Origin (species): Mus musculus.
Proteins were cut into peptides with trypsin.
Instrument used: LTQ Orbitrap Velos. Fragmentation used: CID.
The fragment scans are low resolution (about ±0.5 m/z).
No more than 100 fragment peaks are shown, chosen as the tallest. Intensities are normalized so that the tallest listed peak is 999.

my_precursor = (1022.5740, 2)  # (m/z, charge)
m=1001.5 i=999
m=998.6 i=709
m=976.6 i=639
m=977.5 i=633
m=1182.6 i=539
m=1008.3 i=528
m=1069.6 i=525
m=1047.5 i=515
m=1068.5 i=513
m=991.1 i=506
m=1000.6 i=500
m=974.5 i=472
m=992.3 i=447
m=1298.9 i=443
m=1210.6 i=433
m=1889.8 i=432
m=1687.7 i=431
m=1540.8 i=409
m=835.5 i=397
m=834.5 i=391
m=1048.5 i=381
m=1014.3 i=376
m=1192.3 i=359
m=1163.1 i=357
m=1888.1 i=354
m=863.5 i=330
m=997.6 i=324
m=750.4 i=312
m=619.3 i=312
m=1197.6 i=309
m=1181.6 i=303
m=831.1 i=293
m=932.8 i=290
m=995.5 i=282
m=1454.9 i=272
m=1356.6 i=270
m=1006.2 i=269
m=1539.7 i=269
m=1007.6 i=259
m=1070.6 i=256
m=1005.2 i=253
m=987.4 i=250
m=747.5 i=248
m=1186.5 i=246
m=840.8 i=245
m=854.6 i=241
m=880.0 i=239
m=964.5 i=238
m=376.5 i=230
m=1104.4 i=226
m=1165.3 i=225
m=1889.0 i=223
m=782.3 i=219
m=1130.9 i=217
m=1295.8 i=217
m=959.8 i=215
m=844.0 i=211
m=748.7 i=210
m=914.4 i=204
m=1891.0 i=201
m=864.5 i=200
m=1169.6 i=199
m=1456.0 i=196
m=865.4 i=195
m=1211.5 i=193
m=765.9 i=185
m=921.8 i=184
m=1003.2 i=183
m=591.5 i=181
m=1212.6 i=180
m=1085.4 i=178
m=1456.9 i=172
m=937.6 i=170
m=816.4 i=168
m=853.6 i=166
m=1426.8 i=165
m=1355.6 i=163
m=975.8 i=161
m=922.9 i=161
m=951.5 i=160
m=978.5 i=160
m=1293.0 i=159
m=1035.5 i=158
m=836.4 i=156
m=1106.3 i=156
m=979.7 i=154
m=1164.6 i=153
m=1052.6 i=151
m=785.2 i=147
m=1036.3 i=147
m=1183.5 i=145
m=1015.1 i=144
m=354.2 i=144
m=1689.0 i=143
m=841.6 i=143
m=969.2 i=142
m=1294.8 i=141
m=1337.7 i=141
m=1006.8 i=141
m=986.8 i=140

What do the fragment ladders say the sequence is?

Taking the precursor at m/z 1022.5740 with its charge of 2+, we get a neutral mass of 2043.133 Da.

y-ion ladder, read starting at the C-terminus, from H2O plus a proton (19.018):
y1 376.5: +357.5 = K(+229.16)
y? 747.5: +371.0 = a gap that this step does not resolve
y? 834.5: +87.0 = S
y? 997.6: +163.1 = Y
y? 1068.5: +70.9 = A
y? 1181.6: +113.1 = L/I
y? 1294.8: +113.2 = L/I
y? 1539.7: +244.9 = a gap consistent with M + N
Delta (MH+ - last y): 504.4 = a gap consistent with F + Q, or M(+15.99) + Q, after taking off the terminal +229.16

The b-ion series, read from the N-terminus, with a start of 1.007 (one proton):
b? 619.3: +618.3 = a gap that this step does not resolve
b? 750.4: +131.1 = M
b? 863.5: +113.1 = L/I
b? 976.6: +113.1 = L/I
b? 1047.5: +70.9 = A
b? 1210.6: +163.1 = Y

The complement of y 1539.7 lies 113.9 from b 619.3: a mass that would fit N, or G + G

These steps get as far as (504.4 Da)(113.9 Da)MLLAYS(371.0 Da)K(tmt), leaving the gaps open. Read L as L or I.

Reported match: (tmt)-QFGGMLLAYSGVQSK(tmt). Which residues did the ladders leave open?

(tmt)-QF accounts for the 504.4 gap (calc. 504.290).
GG accounts for the 113.9 gap (calc. 114.043).
GVQS accounts for the 371.0 gap (calc. 371.180).
The whole peptide comes to 2043.123 Da, against 2043.133 measured.

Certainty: very high
Identified fragments: 376.5 y1+ | 619.3 b4+ | 747.5 y5+ | 750.4 b5+ | 816.4 y6-H2O+ | 834.5 y6+ | 844.0 y14++ | 863.5 b6+ | 864.5 b6+ M+1 | 976.6 b7+ | 997.6 y7+ | 1047.5 b8+ | 1048.5 b8+ M+1 | 1068.5 y8+ | 1164.6 y9-NH3+ | 1181.6 y9+ | 1210.6 b9+ | 1211.5 b9+ M+1 | 1294.8 y10+ | 1337.7 b11-NH3+ | 1539.7 y13+